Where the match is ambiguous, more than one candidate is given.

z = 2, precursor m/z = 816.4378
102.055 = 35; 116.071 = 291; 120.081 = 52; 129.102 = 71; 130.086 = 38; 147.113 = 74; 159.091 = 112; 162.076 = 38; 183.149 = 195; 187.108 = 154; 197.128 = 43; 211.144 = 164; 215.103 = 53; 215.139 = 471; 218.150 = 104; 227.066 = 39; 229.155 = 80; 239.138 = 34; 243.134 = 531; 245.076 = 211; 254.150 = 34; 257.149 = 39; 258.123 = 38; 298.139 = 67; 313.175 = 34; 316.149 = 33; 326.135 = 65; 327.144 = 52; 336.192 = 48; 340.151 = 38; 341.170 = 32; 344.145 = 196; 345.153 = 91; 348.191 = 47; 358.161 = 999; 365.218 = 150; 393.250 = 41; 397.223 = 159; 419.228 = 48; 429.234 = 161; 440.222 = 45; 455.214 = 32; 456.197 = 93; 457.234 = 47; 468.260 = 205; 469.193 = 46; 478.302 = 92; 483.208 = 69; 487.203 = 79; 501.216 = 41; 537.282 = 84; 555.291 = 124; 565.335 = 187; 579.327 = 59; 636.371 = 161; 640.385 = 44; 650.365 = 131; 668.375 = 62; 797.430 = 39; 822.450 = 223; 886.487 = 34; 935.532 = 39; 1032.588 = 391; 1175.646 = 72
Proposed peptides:
1. IEDVE(me)PIWASLFAK, probability 90%
Mods: methylation on E5 | Chemical formula: C78H118N16O22 | Bond coverage: 12 of 13 | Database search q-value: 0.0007 | Neutral mass: 1630.861 Da
Peak labels: 147.11 -> y1; 218.15 -> y2; 365.22 -> y3; 478.30 -> y4; 565.34 -> y5; 636.37 -> y6; 822.45 -> y7; 935.53 -> y8; 1032.59 -> y9; 1175.65 -> y10; 243.13 -> b2; 358.16 -> b3; 457.23 -> b4; 129.10 -> y1-H2O; 130.09 -> y1-NH3; 348.19 -> y3-NH3; 579.33 -> y10-H2O++; 340.15 -> b3-H2O; 215.14 -> a2; 429.23 -> a4; 183.15 -> internal PI-CO; 187.11 -> internal DV-CO; 211.14 -> internal PI; 215.10 -> internal DV; 227.07 -> internal ED-H2O; 245.08 -> internal ED; 258.12 -> internal WA; 326.14 -> internal EDV-H2O; 327.14 -> internal WAS-H2O; 344.15 -> internal EDV; 345.15 -> internal WAS; 397.22 -> internal PIW; 419.23 -> internal ASLF; 455.21 -> internal DVE(me)P; 468.26 -> internal PIWA; 487.20 -> internal EDVE(me); 555.29 -> internal PIWAS; 668.38 -> internal PIWASL; 102.06 -> Imm-E; 120.08 -> Imm-F; 159.09 -> Imm-W

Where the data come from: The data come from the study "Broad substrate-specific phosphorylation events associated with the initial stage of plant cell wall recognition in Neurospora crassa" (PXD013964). Organism: Neurospora crassa. Experimental condition: strain: FGSC 2489; genotype: wild type; medium: Vogel's salts, pre-grown on 2% sucrose; treatment: glucomannodextrins; dose: 2 mM; time: 2 minute. The proteins underwent trypsin digestion. The instrument was Q Exactive.